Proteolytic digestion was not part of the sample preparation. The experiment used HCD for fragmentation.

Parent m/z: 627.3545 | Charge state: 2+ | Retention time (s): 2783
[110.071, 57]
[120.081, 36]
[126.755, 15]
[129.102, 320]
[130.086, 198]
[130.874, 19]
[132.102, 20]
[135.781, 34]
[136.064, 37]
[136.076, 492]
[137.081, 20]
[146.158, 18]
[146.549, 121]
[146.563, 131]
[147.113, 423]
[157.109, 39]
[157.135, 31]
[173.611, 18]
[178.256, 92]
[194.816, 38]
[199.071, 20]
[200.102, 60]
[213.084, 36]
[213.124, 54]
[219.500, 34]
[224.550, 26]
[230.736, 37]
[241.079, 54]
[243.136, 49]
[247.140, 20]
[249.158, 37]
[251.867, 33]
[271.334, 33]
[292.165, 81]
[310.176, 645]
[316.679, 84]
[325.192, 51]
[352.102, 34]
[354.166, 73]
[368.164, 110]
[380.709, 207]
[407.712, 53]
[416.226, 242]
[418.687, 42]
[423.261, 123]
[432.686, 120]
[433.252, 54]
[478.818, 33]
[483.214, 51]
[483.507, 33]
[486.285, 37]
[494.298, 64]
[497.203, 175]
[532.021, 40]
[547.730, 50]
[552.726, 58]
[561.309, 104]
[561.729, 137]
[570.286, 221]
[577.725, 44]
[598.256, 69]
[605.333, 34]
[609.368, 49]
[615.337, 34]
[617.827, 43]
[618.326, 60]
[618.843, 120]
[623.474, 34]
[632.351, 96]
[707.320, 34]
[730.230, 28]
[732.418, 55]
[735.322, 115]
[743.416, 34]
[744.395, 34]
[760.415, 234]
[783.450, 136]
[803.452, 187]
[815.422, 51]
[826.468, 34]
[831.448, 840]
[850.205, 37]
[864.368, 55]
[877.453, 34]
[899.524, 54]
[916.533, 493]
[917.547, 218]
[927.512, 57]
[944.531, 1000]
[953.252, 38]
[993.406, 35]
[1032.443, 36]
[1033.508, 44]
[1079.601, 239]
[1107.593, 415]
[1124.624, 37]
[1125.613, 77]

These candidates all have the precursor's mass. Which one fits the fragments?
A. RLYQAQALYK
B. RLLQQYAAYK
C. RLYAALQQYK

RLYQAQALYK, choice A. Number of matched b and y ions: 14 for A, 4 for B and 5 for C.

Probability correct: 99%
Labelled peaks: [(129.102, "y_1-H2O+"), (130.086, "y_1-NH3+"), (136.076, "Imm-Y"), (137.081, "Imm-Y isotope"), (147.113, "y_1+"), (200.102, "int QA"), (292.165, "y_2-H2O+"), (310.176, "y_2+"), (316.679, "b_5++"), (380.709, "b_6++"), (407.712, "b_7-NH3++"), (416.226, "b_7++"), (423.261, "y_3+"), (433.252, "b_3+"), (494.298, "y_4+"), (561.309, "b_4+"), (605.333, "y_5-NH3+"), (618.843, "precursor-NH3++"), (632.351, "b_5+"), (732.418, "a_6+"), (760.415, "b_6+"), (803.452, "a_7+"), (831.448, "b_7+"), (916.533, "a_8+"), (927.512, "b_8-NH3+"), (944.531, "b_8+"), (1079.601, "a_9+"), (1107.593, "b_9+")]